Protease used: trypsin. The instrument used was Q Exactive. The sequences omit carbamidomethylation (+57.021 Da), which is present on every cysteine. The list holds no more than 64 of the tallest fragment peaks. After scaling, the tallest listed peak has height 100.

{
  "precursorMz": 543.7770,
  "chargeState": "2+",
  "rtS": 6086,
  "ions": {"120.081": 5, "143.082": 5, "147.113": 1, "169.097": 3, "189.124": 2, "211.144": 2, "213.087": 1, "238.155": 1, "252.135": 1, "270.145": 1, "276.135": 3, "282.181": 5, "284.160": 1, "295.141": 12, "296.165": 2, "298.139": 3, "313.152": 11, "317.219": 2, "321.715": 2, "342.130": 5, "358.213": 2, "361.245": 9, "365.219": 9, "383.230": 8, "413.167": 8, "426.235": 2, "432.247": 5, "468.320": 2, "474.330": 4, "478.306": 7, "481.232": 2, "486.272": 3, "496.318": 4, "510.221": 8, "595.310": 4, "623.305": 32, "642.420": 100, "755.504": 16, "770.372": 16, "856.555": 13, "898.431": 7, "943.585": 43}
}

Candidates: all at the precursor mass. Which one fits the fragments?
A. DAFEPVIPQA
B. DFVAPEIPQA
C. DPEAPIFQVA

C; DPEAPIFQVA. Matched b and y fragment ions: 0 for A, 0 for B and 8 for C.

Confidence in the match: 99%
Peak annotations: 120.081 -> F immonium | 189.124 -> y2 | 213.087 -> b2 | 282.181 -> int API | 298.139 -> int PEA | 342.130 -> b3 | 358.213 -> int PIF | 413.167 -> b4 | 486.272 -> int PIFQ | 510.221 -> b5 | 595.310 -> a6 | 623.305 -> b6 | 770.372 -> b7 | 898.431 -> b8